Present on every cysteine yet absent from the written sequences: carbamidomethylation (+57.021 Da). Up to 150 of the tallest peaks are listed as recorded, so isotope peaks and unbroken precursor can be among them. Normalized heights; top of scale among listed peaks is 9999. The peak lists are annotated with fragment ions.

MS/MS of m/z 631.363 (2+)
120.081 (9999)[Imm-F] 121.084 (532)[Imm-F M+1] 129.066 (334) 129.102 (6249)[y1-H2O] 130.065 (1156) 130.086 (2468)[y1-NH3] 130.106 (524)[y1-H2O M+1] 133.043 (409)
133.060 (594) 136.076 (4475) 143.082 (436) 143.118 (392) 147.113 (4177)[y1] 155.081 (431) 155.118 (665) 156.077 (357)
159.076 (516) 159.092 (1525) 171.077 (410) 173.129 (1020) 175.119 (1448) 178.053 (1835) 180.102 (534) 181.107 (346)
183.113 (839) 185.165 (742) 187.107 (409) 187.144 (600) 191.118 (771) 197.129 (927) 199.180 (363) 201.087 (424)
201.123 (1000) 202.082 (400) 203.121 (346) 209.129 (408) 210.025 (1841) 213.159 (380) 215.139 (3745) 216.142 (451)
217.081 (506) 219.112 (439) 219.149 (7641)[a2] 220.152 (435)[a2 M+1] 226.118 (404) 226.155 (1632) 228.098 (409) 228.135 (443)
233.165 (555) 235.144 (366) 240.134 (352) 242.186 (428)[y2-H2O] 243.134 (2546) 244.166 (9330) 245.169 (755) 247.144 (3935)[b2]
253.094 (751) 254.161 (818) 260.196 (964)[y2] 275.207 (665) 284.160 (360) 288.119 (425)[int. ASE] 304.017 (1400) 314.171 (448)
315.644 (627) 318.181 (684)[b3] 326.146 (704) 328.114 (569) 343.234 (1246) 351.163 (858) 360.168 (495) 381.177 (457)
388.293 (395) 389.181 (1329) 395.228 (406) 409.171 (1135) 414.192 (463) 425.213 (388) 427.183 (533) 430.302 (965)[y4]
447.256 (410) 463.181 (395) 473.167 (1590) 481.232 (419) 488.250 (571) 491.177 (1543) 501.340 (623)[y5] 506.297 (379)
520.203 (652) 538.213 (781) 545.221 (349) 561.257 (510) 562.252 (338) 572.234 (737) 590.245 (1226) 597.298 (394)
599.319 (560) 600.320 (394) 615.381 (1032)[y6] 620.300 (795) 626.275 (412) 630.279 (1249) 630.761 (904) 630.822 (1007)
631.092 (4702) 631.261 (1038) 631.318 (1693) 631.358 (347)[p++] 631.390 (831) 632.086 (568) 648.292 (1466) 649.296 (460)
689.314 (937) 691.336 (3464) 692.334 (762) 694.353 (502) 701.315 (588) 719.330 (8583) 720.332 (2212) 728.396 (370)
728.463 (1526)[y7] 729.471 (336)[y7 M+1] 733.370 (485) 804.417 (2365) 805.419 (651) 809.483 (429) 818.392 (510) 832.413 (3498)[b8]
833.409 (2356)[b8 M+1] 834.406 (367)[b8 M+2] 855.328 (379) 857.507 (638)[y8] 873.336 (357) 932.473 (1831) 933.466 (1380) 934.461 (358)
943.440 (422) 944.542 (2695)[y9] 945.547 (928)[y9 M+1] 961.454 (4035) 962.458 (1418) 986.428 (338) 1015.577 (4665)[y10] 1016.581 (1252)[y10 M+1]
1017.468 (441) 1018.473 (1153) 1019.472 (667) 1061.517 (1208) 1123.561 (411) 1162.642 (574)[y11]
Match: VFASELNAGIIK (near certain)
Modifications: none; Theoretical neutral mass: 1260.7078 Da; Share of listed intensity explained: 33%; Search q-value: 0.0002; Protein match: Leucine--tRNA ligase, cytoplasmic (LARS1, Q9P2J5); Protein positions: 796-807; Neutral mass: 1260.711 Da
Probable second peptide in the scan: LEAESMGFFTK (2+), giving 243.134 [b2]; 314.171 [b3]; 395.228 [y3]; 599.319 [y5]; 1017.468 [y9]

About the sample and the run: The sample was obtained from Homo sapiens. Sample conditions: material: oocyte (single cell); time: metaphase II; treatment: in vitro maturation. The proteins underwent trypsin digestion. The measurements used Q Exactive HF as the mass spectrometer and HCD for fragmentation.